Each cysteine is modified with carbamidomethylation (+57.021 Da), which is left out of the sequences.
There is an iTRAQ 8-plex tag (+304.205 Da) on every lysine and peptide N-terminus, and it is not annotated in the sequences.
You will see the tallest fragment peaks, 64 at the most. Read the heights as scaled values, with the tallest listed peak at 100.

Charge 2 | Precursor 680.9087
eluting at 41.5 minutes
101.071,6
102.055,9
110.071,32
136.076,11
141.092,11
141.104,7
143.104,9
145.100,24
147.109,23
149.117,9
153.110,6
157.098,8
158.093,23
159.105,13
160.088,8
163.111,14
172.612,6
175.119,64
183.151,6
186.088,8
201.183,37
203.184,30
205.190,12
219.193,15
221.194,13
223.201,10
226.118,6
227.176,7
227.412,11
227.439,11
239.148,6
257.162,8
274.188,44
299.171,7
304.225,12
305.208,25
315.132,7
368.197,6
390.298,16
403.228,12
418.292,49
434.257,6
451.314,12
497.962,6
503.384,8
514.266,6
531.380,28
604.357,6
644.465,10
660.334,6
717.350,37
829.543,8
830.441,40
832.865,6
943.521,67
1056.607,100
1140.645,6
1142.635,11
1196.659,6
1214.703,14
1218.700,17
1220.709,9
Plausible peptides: {"LLLGQEEVR": 0.99}
Modified residues: only the fixed ones | Theoretical neutral mass: 1359.8029 Da | Matched intensity: 45% | Bonds covered: 8 of 8
Peaks accounted for: 943.521 = y8; 175.119 = y1; 418.292 = b1; 274.188 = y2; 830.441 = y7; 717.350 = y6; 531.380 = b2; 158.093 = y1-17; 390.298 = a1; 403.228 = y3; 644.465 = b3; 102.055 = imm(E); 186.088 = int GQ; 257.162 = y2-17; 503.384 = a2; 829.543 = b5; 299.171 = int LGQ; 227.176 = int LL; 315.132 = int GQE; 514.266 = y4-18; 660.334 = y5; 101.071 = imm(Q)

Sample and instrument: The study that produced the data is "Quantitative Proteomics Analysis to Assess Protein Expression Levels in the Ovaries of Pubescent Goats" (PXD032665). The sample was prepared from Capra hircus. Recorded for this sample: strain: Anhui white goat; material: ovary; itraq mix: prepubertal and pubertal ovaries. Proteins were cut into peptides with trypsin. Acquired on Q Exactive HF.